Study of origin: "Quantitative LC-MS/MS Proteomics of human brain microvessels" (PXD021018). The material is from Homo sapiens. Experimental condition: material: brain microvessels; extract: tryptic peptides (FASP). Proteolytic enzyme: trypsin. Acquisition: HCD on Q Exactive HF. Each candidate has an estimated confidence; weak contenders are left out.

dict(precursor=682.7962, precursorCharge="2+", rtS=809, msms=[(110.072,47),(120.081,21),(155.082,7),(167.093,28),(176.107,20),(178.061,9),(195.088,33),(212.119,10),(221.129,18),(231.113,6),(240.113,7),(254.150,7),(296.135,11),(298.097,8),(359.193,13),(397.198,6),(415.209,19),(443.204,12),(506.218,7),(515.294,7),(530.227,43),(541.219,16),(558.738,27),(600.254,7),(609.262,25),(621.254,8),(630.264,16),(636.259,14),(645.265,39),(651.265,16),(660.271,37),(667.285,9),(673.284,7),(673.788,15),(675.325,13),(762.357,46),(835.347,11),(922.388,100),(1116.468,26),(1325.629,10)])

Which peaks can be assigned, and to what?
y4 at 359.193, y5 +R at 515.294, y6 +C[+57.0215] at 675.325, y7 +S at 762.357, y8 +C[+57.0215] at 922.388, y9++ +H at 530.227, y10 +G at 1116.468, y10++ at 558.738, y11++ +T at 609.262, b4 at 443.204, y11-H2O++ at 600.254, b2-H2O at 231.113, a2 at 221.129, a4 at 415.209, precursor-H2O++ at 673.788, PG internal at 155.082, GH-CO internal at 167.093, GH internal at 195.088, PGV internal at 254.150, TGH internal at 296.135, HC[+57.0215] internal at 298.097, immonium H at 110.072, immonium F at 120.081

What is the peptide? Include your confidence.
FTGHC[+57.0215]SC[+57.0215]RPGVS
ID confidence: 99%

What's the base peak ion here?
Assignment for m/z 922.388: y8, i.e. the last 8 residues (CSCRPGVS), charge 1+.

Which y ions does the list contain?
y4, y5, y6, y7, y8, y9, y10 and y11.